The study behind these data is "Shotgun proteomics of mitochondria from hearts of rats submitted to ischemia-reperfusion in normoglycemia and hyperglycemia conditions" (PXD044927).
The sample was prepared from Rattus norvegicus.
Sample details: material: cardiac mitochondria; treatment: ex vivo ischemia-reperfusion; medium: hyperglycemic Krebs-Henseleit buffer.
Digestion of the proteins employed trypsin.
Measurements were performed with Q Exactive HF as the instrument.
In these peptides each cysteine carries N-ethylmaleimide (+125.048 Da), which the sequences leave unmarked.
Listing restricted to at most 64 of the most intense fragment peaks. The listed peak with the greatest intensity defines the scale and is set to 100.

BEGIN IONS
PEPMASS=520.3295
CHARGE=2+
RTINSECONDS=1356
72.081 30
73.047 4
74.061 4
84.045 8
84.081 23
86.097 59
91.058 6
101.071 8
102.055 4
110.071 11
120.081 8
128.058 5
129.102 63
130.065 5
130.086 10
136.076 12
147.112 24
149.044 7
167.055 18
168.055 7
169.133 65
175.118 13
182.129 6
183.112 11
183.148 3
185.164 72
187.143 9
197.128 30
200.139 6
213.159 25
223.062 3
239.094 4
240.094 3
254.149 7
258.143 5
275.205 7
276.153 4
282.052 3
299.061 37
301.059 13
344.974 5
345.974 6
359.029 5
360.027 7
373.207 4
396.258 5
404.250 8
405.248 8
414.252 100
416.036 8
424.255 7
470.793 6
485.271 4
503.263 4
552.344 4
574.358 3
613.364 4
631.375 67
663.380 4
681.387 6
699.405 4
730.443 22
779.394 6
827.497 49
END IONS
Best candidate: VLPVGGIKEK (firm, 99%)
PTMs: none; Precursor error: +0.7 ppm; Share of listed intensity explained: 71%; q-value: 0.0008; Protein: Lon protease homolog, mitochondrial (Lonp1, Q924S5); Residues: 879-888; Protein's organism: Rattus norvegicus; Neutral mass: 1038.644 Da
Matched peaks:
- 72.081: imm(V)
- 84.045: imm(E-H2O)
- 84.081: imm(K-NH3)
- 86.097: imm(L/I)
- 102.055: imm(E)
- 129.102: y1-H2O
- 130.086: y1-NH3
- 147.112: y1
- 169.133: internal-PV-CO
- 185.164: a2
- 197.128: internal-PV
- 213.159: b2
- 254.149: internal-PVG
- 258.143: y2-H2O
- 276.153: y2
- 404.250: y3
- 405.248: y8-H2O++
- 414.252: y8++
- 424.255: internal-PVGGI
- 470.793: y9++
- 552.344: internal-PVGGIK
- 574.358: y5
- 613.364: y6-H2O
- 631.375: y6
- 730.443: y7
- 827.497: y8